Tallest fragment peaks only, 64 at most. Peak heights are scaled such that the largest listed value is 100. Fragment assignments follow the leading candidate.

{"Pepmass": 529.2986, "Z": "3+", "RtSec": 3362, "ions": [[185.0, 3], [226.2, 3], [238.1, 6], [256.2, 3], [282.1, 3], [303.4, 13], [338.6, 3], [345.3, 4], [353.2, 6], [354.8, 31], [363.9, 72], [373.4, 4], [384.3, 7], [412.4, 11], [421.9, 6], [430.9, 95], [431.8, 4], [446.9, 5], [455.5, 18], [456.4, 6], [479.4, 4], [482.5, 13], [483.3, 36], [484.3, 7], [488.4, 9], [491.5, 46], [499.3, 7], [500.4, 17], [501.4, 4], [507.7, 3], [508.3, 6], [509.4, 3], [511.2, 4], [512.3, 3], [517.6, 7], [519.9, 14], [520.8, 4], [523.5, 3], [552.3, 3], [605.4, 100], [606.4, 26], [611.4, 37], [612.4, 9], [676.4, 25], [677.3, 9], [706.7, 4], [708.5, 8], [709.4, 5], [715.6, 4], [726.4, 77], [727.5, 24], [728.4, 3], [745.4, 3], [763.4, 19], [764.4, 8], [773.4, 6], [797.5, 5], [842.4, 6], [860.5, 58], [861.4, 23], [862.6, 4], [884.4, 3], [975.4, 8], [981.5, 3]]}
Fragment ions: 345.3 y3+ +GLR, 508.3 y4+ +Y, 605.4 y5+ +P, 303.4 y5++, 676.4 y6+ +A, 763.4 y7+ +S, 860.5 y8+ +P, 430.9 y8++, 975.4 y9+ +D, 488.4 y9++, 552.3 y10++ +K, 715.6 y14++, 384.3 b4+, 483.3 b5+ +V, 611.4 b6+ +K, 726.4 b7+ +D, 363.9 b7++, 412.4 b8++ +P, 981.5 b10+ +SA, 491.5 b10++, 745.4 y7-H2O+, 842.4 y8-H2O+, 708.5 b7-H2O+, 354.8 b7-H2O++, 482.5 b10-H2O++, 484.3 b5+ M+1, 606.4 y5+ M+1, 612.4 b6+ M+1, 677.3 y6+ M+1, 727.5 b7+ M+1, 764.4 y7+ M+1, 861.4 y8+ M+1
Candidates:
- RGVAVKDPSAPYGLR: firm
Elemental formula: C70H116N22O20
Precursor error: +0.2 ppm
Bonds covered: 10 of 14
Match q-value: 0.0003

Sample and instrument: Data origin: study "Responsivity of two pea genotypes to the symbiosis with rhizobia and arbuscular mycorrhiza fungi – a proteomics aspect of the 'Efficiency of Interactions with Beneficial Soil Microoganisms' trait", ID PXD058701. Species of origin: Lathyrus oleraceus. Recorded for this sample: strain: k-3358 (low responsive); material: root; treatment: non-inoculated control; time: 4 weeks growth; medium: non-sterile soil. Digestion: trypsin. The peptide ions were fragmented by CID; the mass spectrometer was LTQ Orbitrap. Fragments were measured at unit resolution, so match them within 0.5 m/z.